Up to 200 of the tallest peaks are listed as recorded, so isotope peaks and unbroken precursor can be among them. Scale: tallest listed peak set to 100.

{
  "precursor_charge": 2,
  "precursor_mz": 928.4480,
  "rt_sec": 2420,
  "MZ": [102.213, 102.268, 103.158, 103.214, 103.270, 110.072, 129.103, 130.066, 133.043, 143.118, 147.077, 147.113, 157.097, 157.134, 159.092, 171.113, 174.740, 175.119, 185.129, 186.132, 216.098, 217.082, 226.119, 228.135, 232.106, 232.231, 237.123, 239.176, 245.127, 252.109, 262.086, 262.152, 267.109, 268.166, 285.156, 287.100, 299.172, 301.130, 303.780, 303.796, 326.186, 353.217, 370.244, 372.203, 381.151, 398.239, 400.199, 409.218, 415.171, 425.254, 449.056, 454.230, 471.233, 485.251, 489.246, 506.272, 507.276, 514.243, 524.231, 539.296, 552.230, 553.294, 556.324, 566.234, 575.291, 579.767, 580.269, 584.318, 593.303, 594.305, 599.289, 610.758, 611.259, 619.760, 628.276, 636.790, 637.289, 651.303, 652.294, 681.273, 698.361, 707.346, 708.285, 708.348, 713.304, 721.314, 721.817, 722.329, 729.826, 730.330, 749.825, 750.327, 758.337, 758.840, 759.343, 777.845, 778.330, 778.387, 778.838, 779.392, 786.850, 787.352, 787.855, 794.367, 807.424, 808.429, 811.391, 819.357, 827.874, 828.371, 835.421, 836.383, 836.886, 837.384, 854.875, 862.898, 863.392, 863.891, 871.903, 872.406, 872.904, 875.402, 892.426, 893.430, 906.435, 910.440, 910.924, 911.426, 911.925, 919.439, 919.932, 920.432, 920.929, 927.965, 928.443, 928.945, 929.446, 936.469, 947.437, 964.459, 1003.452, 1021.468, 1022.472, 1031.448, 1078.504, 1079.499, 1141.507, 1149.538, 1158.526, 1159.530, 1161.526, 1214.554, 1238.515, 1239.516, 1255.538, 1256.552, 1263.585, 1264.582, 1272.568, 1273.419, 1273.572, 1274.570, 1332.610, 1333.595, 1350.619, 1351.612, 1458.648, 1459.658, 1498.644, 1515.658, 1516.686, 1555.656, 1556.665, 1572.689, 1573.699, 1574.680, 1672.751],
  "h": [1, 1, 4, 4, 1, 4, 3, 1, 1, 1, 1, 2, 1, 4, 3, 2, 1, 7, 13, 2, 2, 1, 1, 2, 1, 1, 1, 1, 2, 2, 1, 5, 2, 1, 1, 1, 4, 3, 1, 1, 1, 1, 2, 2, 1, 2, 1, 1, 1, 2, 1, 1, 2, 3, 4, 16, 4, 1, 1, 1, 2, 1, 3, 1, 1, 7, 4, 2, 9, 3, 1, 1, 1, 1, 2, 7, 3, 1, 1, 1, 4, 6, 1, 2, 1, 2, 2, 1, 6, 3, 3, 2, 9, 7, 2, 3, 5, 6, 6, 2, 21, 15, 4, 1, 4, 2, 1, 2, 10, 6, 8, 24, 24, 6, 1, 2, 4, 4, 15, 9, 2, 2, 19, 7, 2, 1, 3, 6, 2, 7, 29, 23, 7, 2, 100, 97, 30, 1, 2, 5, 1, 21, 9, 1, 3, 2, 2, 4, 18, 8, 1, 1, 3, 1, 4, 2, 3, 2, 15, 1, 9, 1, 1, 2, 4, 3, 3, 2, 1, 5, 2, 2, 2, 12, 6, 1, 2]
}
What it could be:
1. IAVGGWNHENANSPFSR - secure
Modified residues: none; Formula: C81H118N26O25; Monoisotopic mass: 1854.8761 Da; Error: +2.9 ppm; Bond coverage: 16 of 16; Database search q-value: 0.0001; Source protein: Chitinase-3-like protein 1 (LOC116288313, A0A6P8H3L0); Protein positions: 92-108; Precursor neutral mass: 1854.881 Da; Order not fixed by the main ion series: none
Peak annotations:
928.443 → precursor(2+)
928.945 → precursor(2+) 13C
929.446 → precursor(2+) 13C2
919.932 → precursor-NH3(2+)
836.886 → y15(2+) 13C
836.383 → y15(2+)
920.432 → precursor-NH3(2+) 13C
1021.468 → y9
786.850 → y14(2+)
892.426 → y8
1158.526 → y10
506.272 → y4
1272.568 → y11
787.352 → y14(2+) 13C
871.903 → y16(2+)
185.129 → b2
1572.689 → y14
827.874 → y15-NH3(2+)
758.337 → y13(2+)
872.406 → y16(2+) 13C
593.303 → y5
1022.472 → y9 13C
1273.572 → y11 13C
1159.530 → y10 13C
835.421 → b8
758.840 → y13(2+) 13C
175.119 → y1
893.430 → y8 13C
579.767 → y10(2+)
919.439 → precursor-H2O(2+)
636.790 → y11(2+)
920.929 → precursor-NH3(2+) 13C2
1573.699 → y14 13C
707.346 → y6
729.826 → y12(2+)
837.384 → y15(2+) 13C2
778.387 → y7
778.838 → y14-NH3(2+) 13C
828.371 → y15-NH3(2+) 13C
964.459 → b9
262.152 → y2
778.330 → y14-NH3(2+)
1515.658 → y13
1350.619 → b13
787.855 → y14(2+) 13C2
507.276 → y4 13C
863.891 → y16-NH3(2+) 13C
580.269 → y10(2+) 13C
110.072 → H immonium
807.424 → a8
863.392 → y16-NH3(2+)
489.246 → y4-NH3
1149.538 → b11
1255.538 → y11-NH3
698.361 → b7
157.134 → a2
1263.585 → b12
159.092 → W immonium
594.305 → y5 13C
129.103 → internal-VG-CO
730.330 → y12(2+) 13C
556.324 → a6
777.845 → y14-H2O(2+)
301.130 → internal-WN
749.825 → y13-NH3(2+)
1078.504 → b10
1351.612 → b13 13C
1458.648 → y12
637.289 → y11(2+) 13C
628.276 → y11-NH3(2+)
721.817 → y12-NH3(2+) 13C
721.314 → y12-NH3(2+)
708.348 → y6 13C
1555.656 → y14-NH3
1079.499 → b10 13C
398.239 → b5
171.113 → internal-AV
759.343 → y13(2+) 13C2
1459.658 → y12 13C
875.402 → y8-NH3
1333.595 → b13-NH3
1556.665 → y14-NH3 13C
750.327 → y13-NH3(2+) 13C
584.318 → b6
1141.507 → y10-NH3
370.244 → a5
267.109 → internal-HE
872.904 → y16(2+) 13C2
1264.582 → b12 13C
245.127 → y2-NH3
252.109 → internal-NH
228.135 → internal-AVG
947.437 → b9-NH3
808.429 → a8 13C
186.132 → b2 13C
862.898 → y16-H2O(2+)
779.392 → y7 13C
381.151 → internal-NHE
409.218 → y3
1332.610 → b13-H2O
415.171 → internal-GGWN
1003.452 → y9-H2O
936.469 → a9
285.156 → internal-AVGG
1498.644 → y13-NH3
1274.570 → y11 13C2
400.199 → internal-VGGW
575.291 → y5-H2O
143.118 → internal-AV-CO
157.097 → internal-VG

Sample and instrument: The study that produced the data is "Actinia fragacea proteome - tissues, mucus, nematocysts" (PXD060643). The origin of the sample is Actinia fragacea. Conditions of this sample: extract: SDT buffer protein extract, trypsin digest. For digestion, trypsin was used. Mass spectrometer: Q Exactive HF. Fragmentation method: HCD.